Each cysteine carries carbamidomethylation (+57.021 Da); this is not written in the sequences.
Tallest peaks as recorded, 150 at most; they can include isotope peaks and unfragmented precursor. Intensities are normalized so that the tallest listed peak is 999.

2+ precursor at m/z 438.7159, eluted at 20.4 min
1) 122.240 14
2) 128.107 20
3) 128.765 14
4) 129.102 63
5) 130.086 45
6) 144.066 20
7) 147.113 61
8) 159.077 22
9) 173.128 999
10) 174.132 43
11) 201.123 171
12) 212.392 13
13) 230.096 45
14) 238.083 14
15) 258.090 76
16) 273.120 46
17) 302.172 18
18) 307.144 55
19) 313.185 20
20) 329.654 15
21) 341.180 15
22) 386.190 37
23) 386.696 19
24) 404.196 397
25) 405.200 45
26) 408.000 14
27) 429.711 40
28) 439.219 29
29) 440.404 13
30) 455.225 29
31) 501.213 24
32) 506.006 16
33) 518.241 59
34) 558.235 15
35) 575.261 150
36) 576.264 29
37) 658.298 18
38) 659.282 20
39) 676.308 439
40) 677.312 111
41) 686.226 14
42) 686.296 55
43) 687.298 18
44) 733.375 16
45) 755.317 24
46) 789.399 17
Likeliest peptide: SLTGNPCK
ID confidence: 0.99
Not ruled out: none found
Modifications: only the fixed ones
Elemental formula: C35H61N11O13S
Calculated mass: 875.4171 Da
Precursor mass error: +0.2 ppm
Cleavages seen: 7 of 7
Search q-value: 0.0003
Termini: one end was not made by the enzyme
Residues whose order the peaks leave open: none
Assigned peaks:
mz,ion
147.113,y(1) +K
307.144,y(2) +C
404.196,y(3) +P
518.241,y(4) +N
575.261,y(5) +G
676.308,y(6) +T
789.399,y(7) +L
201.123,b(2) +SL
302.172,b(3) +T
129.102,y(1)-H2O
130.086,y(1)-NH3
501.213,y(4)-NH3
558.235,y(5)-NH3
658.298,y(6)-H2O
659.282,y(6)-NH3
329.654,y(6)-H2O²⁺
386.190,y(7)-H2O²⁺
341.180,b(4)-H2O
455.225,b(5)-H2O
173.128,a(2)
429.711,p-H2O²⁺
159.077,internal TG
230.096,internal PC-CO
258.090,internal PC
273.120,internal TGN
174.132,a(2)+i
405.200,y(3)+i
576.264,y(5)+i
677.312,y(6)+i

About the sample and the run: The sample was digested using trypsin. Mass spectrometer Orbitrap Exploris 480, fragmentation HCD.